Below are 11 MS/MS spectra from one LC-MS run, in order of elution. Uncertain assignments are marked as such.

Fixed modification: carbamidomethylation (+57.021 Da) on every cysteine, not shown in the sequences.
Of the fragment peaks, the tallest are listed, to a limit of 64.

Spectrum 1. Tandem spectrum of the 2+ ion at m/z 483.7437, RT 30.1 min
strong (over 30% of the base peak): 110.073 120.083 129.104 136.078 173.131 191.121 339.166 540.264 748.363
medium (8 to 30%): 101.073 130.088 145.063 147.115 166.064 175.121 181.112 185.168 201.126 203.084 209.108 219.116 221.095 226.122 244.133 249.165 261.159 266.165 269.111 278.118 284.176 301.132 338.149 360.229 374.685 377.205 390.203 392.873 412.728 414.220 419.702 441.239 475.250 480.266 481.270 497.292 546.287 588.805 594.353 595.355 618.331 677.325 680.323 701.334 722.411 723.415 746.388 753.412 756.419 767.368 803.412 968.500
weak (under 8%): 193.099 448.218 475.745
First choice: YGGAGNAQTK
Conf.: 80%
Alternatives: something unlisted (confidence 20%)
Neutral mass: 965.473 Da
Peak assignments: 136.08 (immonium Y); 129.10 (y1-H2O); 147.12 (y1); 803.41 (y9); 203.08 (b2-H2O); 221.10 (b2); 746.39 (y8); 130.09 (y1-NH3); 618.33 (y6); 101.07 (immonium Q); 278.12 (b3); 193.10 (a2)

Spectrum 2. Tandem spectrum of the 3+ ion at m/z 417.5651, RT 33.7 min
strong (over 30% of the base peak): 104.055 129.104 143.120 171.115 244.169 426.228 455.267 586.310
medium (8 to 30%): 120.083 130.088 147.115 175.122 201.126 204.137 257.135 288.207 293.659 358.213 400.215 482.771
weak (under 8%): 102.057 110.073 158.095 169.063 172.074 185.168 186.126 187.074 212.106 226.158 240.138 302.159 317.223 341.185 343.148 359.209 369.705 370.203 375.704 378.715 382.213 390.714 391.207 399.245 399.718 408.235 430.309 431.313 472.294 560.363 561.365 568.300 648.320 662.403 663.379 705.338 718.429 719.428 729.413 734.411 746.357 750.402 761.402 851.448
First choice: EGVITNRFEGK selected as M+1
Conf.: 99%
Theoretical neutral mass: 1248.6463 Da
Matched intensity: 21%
Bonds covered: 6 of 10
Neutral mass: 1249.673 Da (M+1 peak)
Peak assignments: 129.10 (y1-H2O); 426.23 (y7 2+); 120.08 (immonium F); 204.14 (y2); 147.12 (y1); 482.77 (y8 2+); 130.09 (y1-NH3); 375.70 (y6 2+); 851.45 (y7); 102.06 (a1); 169.06 (b2-H2O); 186.13 (y2-H2O); 750.40 (y6); 187.07 (b2)

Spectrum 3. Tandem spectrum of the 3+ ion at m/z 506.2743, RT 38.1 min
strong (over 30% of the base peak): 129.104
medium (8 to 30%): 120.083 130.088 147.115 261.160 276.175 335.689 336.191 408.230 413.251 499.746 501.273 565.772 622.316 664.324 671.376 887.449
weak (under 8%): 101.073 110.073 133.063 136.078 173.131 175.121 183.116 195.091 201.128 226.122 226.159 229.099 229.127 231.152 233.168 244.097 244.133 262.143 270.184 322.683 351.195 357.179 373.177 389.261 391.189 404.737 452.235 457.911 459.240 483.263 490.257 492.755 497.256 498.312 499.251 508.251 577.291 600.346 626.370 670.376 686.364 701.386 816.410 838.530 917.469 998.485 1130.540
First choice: KGDTVVAT[-18.0106]VSSVEDK
Conf.: 85%
Alternatives: something unlisted (confidence 15%)
Theoretical neutral mass: 1515.7781 Da
Mass error: +15.2 ppm
Matched intensity: 43%
Bonds covered: 9 of 14
Neutral mass: 1515.801 Da
Peak assignments: 129.10 (y1-H2O); 147.12 (y1); 664.32 (y6); 336.19 (b7 2+); 501.27 (b5); 130.09 (y1-NH3); 671.38 (b7); 917.47 (y9); 262.14 (y2); 373.18 (y3-H2O); 600.35 (b6); 577.29 (y5); 483.26 (b5-H2O); 270.18 (internal-VVA); 391.19 (y3); 244.13 (y2-H2O); 490.26 (y4); 357.18 (internal-T[-18.0106]VSS); 459.24 (y9 2+)

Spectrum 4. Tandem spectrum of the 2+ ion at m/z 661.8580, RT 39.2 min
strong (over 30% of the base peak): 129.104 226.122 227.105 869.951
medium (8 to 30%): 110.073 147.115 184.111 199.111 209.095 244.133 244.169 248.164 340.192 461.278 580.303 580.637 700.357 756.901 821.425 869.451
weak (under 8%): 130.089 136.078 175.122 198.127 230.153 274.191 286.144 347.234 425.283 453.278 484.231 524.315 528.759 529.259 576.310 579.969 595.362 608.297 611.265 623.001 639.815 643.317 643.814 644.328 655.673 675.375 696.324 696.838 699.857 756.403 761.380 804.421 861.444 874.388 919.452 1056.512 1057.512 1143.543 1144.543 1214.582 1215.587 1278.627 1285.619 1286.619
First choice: unknown
Neutral mass: 1321.701 Da

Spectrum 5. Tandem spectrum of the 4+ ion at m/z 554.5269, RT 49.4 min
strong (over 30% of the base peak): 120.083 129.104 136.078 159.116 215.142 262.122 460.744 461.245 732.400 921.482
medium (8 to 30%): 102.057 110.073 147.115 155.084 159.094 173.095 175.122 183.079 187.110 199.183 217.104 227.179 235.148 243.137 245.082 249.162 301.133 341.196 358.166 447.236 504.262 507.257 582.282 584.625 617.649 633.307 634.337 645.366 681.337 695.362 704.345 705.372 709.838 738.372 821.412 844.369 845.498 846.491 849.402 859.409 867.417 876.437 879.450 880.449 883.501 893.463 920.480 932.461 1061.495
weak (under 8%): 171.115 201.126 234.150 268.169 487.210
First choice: EAYVDSLKDYHPTFWQSK selected as M+1
Conf.: 85%
Alternatives: something unlisted (confidence 15%)
Theoretical neutral mass: 2213.0429 Da
Matched intensity: 30%
Bonds covered: 7 of 17
Neutral mass: 2214.078 Da (M+1 peak)
Peak assignments: 136.08 (immonium Y); 120.08 (immonium F); 129.10 (y1-H2O); 447.24 (y7 2+); 893.46 (y7); 617.65 (y15 3+); 584.63 (y14 3+); 159.09 (immonium W); 183.08 (b2-H2O); 110.07 (immonium H); 102.06 (a1); 876.44 (y14 2+); 173.10 (a2); 695.36 (y5); 147.12 (y1); 709.84 (b12 2+); 234.15 (y2)

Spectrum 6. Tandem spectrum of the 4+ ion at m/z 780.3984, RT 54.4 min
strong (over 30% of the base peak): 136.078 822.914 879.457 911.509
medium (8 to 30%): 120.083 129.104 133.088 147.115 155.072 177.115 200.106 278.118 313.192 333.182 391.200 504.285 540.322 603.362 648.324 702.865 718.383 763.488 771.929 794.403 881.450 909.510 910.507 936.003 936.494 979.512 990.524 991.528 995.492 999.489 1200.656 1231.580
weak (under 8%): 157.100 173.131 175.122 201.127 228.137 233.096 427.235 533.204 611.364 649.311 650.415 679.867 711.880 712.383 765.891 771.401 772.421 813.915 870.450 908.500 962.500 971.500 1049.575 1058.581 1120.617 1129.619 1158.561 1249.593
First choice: NGTTLHFKPDPTIFSTTTYNYDVLSER selected as M+1
Conf.: 90%
Theoretical neutral mass: 3116.5091 Da
Matched intensity: 34%
Bonds covered: 9 of 26
Neutral mass: 3117.564 Da (M+1 peak)
Peak assignments: 136.08 (immonium Y); 879.46 (b16 2+); 718.38 (y6); 504.29 (y4); 881.45 (y7); 391.20 (y3); 995.49 (y8); 979.51 (b9-NH3); 120.08 (immonium F); 1249.59 (b22-NH3 2+); 175.12 (y1); 971.50 (b18-H2O 2+); 1158.56 (y9); 870.45 (b16-H2O 2+); 712.38 (b13 2+ 13C); 711.88 (b13 2+)

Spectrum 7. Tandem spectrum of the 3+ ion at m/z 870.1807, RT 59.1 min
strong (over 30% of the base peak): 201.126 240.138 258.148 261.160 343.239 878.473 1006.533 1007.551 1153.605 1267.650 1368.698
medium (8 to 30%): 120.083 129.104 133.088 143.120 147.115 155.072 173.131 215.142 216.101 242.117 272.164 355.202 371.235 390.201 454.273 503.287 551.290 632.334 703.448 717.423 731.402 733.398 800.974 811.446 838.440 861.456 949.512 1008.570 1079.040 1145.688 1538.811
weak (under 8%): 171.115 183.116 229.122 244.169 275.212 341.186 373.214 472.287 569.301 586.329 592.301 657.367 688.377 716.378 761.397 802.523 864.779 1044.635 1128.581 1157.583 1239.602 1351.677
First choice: LDGAAQRVPVPTGSLTELVTVLDKK selected as M+1
Conf.: 85%
Alternatives: something unlisted (confidence 15%)
Theoretical neutral mass: 2606.4643 Da
Matched intensity: 22%
Bonds covered: 9 of 24
Neutral mass: 2607.520 Da (M+1 peak)
Peak assignments: 1007.55 (b10); 201.13 (a2); 258.15 (a3); 800.97 (y15 2+); 147.12 (y1); 129.10 (y1-H2O); 1145.69 (y10); 703.45 (y6); 838.44 (b17-NH3 2+); 811.45 (b8); 373.21 (y3-NH3); 802.52 (y7); 275.21 (y2); 229.12 (b2); 1044.64 (y9)

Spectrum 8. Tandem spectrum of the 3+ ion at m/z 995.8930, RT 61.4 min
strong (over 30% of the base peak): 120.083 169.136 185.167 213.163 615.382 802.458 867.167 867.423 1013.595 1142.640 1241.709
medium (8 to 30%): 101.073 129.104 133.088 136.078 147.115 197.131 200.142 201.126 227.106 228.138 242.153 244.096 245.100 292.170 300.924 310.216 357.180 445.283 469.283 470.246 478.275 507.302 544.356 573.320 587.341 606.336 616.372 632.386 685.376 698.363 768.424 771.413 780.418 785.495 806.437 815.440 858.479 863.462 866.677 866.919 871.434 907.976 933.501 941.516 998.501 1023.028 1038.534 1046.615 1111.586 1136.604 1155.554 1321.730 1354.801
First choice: QVYKLPESLSLQDGALVEPMAVAVQAVK selected as M+2
Conf.: 98%
Theoretical neutral mass: 2982.6100 Da
Matched intensity: 51%
Bonds covered: 12 of 27
Neutral mass: 2984.657 Da (M+2 peak)
Peak assignments: 1013.60 (y10); 1142.64 (y11); 1241.71 (y12); 185.17 (internal-LV-CO); 213.16 (internal-LV); 129.10 (y1-H2O); 507.30 (y10 2+); 632.39 (b5); 200.14 (a2); 1354.80 (y13); 228.14 (b2); 815.44 (b15 2+); 445.28 (y4); 806.44 (b15-H2O 2+); 292.17 (internal-YK); 147.12 (y1); 785.50 (y8); 136.08 (immonium Y); 244.10 (internal-QD); 101.07 (a1); 242.15 (internal-LQ); 357.18 (internal-LQD); 544.36 (y5); 685.38 (b12-NH3 2+); 771.41 (b14-NH3 2+); 201.13 (internal-SL); 227.11 (internal-PE); 573.32 (b10 2+); 858.48 (b7)

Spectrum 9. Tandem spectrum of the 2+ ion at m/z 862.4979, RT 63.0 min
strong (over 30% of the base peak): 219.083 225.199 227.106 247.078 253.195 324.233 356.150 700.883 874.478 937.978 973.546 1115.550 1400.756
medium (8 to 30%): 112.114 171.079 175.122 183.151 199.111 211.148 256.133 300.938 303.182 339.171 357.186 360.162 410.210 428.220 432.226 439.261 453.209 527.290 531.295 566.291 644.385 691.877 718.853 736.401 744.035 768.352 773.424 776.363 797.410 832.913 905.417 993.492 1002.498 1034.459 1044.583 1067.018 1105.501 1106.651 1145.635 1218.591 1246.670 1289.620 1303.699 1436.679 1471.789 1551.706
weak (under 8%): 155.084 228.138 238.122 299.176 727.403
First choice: [+26.0157]-LLAPGTTAVTELVEQR
Conf.: 85%
Alternatives: something unlisted (confidence 15%)
Theoretical neutral mass: 1722.9516 Da
Mass error: +17.2 ppm
Matched intensity: 55%
Bonds covered: 14 of 15
Neutral mass: 1722.981 Da
Peak assignments: 253.20 (b2); 700.88 (y13 2+); 225.20 (a2); 1400.76 (y13); 324.23 (b3); 874.48 (y7); 973.55 (y8); 1044.58 (y9); 691.88 (y13-H2O 2+); 736.40 (y14 2+); 1471.79 (y14); 112.11 (a1); 1145.64 (y10); 303.18 (y2); 527.29 (internal-PGTTAV); 256.13 (internal-PGT); 1303.70 (y12); 432.23 (y3); 428.22 (internal-PGTTA); 644.39 (y5); 773.42 (y6); 175.12 (y1); 531.30 (y4); 1246.67 (y11); 155.08 (internal-PG); 238.12 (internal-PGT-H2O); 727.40 (y14-H2O 2+)

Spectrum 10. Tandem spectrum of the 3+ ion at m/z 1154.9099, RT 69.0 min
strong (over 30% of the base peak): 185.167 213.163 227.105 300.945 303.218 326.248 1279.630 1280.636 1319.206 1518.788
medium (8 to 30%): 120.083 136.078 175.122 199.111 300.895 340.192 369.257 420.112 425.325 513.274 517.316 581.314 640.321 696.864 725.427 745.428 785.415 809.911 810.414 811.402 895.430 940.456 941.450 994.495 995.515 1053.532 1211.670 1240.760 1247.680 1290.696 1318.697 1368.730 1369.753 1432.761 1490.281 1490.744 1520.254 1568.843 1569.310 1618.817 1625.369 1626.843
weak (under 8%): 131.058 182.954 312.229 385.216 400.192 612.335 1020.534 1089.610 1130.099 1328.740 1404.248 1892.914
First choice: ALFEDYGVVIETLNDYPELPEIEETGTTFR selected as M+2
Conf.: 60%
Alternatives: ALFEDYGVVIETLN[+0.9840]DYPELPEIEETGTTFR selected as M+1 (confidence 30%)
Neutral mass: 3461.708 Da (M+2 peak)
Peak assignments under the best match: 1280.64 (y11 13C); 1279.63 (y11); 1618.82 (y14); 1432.76 (b13-H2O); 340.19 (internal-PEL); 136.08 (immonium Y); 640.32 (y11 2+); 895.43 (b8); 175.12 (y1); 810.41 (y14 2+ 13C); 940.46 (y8); 120.08 (immonium F); 811.40 (y7); 369.26 (internal-GVVI); 994.50 (b9); 581.31 (y5); 696.86 (y12 2+); 1053.53 (y9); 809.91 (y14 2+)

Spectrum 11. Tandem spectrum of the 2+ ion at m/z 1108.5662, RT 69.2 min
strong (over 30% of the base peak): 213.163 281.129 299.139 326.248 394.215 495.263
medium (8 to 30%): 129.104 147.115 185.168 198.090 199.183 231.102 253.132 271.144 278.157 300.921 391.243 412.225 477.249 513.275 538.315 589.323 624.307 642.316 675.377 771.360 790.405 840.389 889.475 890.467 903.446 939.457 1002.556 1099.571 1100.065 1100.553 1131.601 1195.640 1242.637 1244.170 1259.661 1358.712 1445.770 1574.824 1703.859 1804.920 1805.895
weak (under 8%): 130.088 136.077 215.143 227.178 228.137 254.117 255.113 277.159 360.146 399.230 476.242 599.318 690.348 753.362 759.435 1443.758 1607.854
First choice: [+26.0157]-NGTLTEESVQEIVDHFIMK
Conf.: 90%
Theoretical neutral mass: 2215.0831 Da
Mass error: +15.7 ppm
Matched intensity: 76%
Bonds covered: 16 of 18
Neutral mass: 2215.118 Da
Peak assignments: 299.14 (b3); 281.13 (b3-H2O); 213.16 (internal-IV); 495.26 (b5-H2O); 394.22 (b4-H2O); 513.28 (b5); 1100.07 (parent-NH3 2+); 675.38 (y5); 271.14 (a3); 1259.66 (y10); 790.41 (y6); 278.16 (y2); 624.31 (b6-H2O); 1445.77 (y12); 412.23 (b4); 185.17 (internal-IV-CO); 889.48 (y7); 1002.56 (y8); 840.39 (b8-H2O); 771.36 (b7); 1131.60 (y9); 147.12 (y1); 1574.82 (y13); 1703.86 (y14); 1099.57 (parent-H2O 2+); 1804.92 (y15); 391.24 (y3); 939.46 (b9-H2O); 198.09 (b2); 1242.64 (y10-NH3); 538.32 (y4); 231.10 (internal-TE); 642.32 (b6); 129.10 (y1-H2O); 360.15 (internal-TEE); 753.36 (b7-H2O); 130.09 (y1-NH3); 228.14 (internal-VQ); 215.14 (internal-TL)

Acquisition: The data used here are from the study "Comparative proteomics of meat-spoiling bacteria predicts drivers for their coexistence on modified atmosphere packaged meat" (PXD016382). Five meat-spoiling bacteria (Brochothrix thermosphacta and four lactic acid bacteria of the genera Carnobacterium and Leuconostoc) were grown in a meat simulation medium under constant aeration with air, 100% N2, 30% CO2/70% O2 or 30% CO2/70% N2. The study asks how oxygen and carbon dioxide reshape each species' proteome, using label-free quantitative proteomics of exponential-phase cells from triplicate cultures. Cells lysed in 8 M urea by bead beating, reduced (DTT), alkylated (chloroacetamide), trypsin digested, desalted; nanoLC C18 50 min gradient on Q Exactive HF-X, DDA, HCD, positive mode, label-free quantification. The sample: material: bacterial cells; medium: meat simulation medium; time: exponential growth phase. enzyme=trypsin. Mass spectrometer: Q Exactive HF-X. Fragmentation method: HCD.